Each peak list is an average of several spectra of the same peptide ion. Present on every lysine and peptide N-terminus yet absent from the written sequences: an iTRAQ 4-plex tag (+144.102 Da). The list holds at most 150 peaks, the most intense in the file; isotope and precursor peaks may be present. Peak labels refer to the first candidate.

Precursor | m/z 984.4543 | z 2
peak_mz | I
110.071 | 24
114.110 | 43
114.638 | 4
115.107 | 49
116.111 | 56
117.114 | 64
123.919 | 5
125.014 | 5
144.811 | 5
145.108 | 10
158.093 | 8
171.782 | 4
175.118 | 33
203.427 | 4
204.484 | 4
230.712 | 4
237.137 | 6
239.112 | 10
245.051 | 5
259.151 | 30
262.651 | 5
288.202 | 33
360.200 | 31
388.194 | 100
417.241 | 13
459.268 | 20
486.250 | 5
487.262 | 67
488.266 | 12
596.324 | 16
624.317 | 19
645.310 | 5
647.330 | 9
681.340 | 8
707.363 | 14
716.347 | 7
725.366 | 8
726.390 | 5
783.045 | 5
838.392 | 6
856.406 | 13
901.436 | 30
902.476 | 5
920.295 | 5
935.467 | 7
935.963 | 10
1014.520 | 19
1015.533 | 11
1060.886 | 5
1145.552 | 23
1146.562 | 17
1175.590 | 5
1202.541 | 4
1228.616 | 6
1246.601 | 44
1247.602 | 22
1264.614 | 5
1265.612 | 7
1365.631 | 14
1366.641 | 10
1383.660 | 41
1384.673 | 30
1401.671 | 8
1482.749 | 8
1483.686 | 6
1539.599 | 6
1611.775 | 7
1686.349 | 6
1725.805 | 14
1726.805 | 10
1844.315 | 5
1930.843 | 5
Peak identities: 175.118 [y1] | 288.202 [y2] | 417.241 [y3] | 647.330 [y5] | 259.151 [b1] | 388.194 [b2] | 487.262 [b3] | 624.317 [b4] | 725.366 [b5] | 856.406 [b6] | 158.093 [y1-NH3] | 716.347 [y6-H3PO4] | 901.436 [y8-H3PO4] | 1014.520 [y9-H3PO4] | 1145.552 [y10-H3PO4] | 1246.601 [y11-H3PO4] | 1383.660 [y12-H3PO4] | 1611.775 [y14-H3PO4] | 707.363 [b5-H2O] | 838.392 [b6-H2O] | 360.200 [a2] | 459.268 [a3] | 596.324 [a4] | 935.467 [precursor-H3PO4++] | 237.137 [int VH] | 239.112 [int HT] | 110.071 [imm H] | 145.108 [cleaved tag] | 114.110 [reporter] | 115.107 [reporter] | 116.111 [reporter] | 117.114 [reporter] | 488.266 [b3 iso1] | 935.963 [precursor-H3PO4++ iso1] | 1015.533 [y9-H3PO4 iso1] | 1146.562 [y10-H3PO4 iso1] | 1247.602 [y11-H3PO4 iso1] | 1384.673 [y12-H3PO4 iso1]
Hits:
1. NEVHTMLGQS(ph)TEEIR	0.95
Molecular formula: C75[13C]3H131N23[15N]O31PS; From protein: Apolipoprotein E (Apoe, P08226); Protein's organism: Mus musculus; Order not shown by the fragments: L7-S10, T11-E12

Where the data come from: Sampled organism(s): Mus musculus. Fragmentation | HCD.